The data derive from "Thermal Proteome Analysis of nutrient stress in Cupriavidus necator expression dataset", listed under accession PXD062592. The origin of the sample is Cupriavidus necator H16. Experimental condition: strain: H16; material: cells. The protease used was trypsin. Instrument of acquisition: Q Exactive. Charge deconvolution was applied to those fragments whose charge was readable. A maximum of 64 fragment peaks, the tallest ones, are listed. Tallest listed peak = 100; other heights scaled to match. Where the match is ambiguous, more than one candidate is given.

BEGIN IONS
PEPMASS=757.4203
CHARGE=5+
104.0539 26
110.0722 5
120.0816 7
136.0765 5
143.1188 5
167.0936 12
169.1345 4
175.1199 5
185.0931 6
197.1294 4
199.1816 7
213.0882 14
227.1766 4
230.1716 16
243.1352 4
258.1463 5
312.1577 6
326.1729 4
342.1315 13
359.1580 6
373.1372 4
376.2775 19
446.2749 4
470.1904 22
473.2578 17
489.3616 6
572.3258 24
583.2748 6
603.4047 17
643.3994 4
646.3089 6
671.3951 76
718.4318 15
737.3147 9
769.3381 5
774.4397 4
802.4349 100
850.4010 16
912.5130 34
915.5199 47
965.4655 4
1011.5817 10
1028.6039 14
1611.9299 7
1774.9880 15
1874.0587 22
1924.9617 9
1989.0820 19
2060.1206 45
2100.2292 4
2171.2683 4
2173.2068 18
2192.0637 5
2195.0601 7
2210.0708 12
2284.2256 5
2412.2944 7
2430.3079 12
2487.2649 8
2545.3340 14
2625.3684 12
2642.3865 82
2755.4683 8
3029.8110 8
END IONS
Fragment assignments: 376.2775 -> y1, 489.3616 -> y2, 603.4047 -> y3, 718.4318 -> y4, 912.5130 -> y5, 1011.5817 -> y6, 1611.9299 -> y9, 1774.9880 -> y10, 1874.0587 -> y11, 1989.0820 -> y12, 2060.1206 -> y13, 2173.2068 -> y14, 2430.3079 -> y16, 2545.3340 -> y17, 2642.3865 -> y18, 2755.4683 -> y19, 473.2578 -> b3, 572.3258 -> b4, 671.3951 -> b5, 802.4349 -> b6, 915.5199 -> b7, 1028.6039 -> b8, 2284.2256 -> y15-NH3, 2412.2944 -> y16-H2O, 2625.3684 -> y18-NH3, 643.3994 -> a5, 774.4397 -> a6, 185.0931 -> internal-PD-CO, 199.1816 -> internal-IL-CO, 213.0882 -> internal-PD, 227.1766 -> internal-IL, 326.1729 -> internal-LPD, 342.1315 -> internal-PDE, 373.1372 -> internal-DEQ, 470.1904 -> internal-PDEQ, 583.2748 -> internal-PDEQI, 104.0539 -> imm M, 110.0722 -> imm H, 136.0765 -> imm Y, 230.1716 -> cleaved tag
Peptide: (+229.16)-GADVVMILLPDEQIADVYK(+229.16)NEVH(+57.02)DNIK(+229.16)
Est. probability: 0.90
Modified residues: a TMT 6/10/11-plex tag on the N-terminus, a TMT 6/10/11-plex tag on K19, carbamidomethylation on H23 and a TMT 6/10/11-plex tag on K27 | Chemical formula: C160[13C]12H279N38[15N]3O51S | Monoisotopic mass: 3782.0533 Da | Mass error: +3.1 ppm | Bonds covered: 21 of 26 | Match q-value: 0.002 | Protein: Ketol-acid reductoisomerase (NADP(+)) (ilvC, Q0KCU2) | Location: 72-98 | Order not shown by the fragments: G1-D3, E12-Q13, K19-E21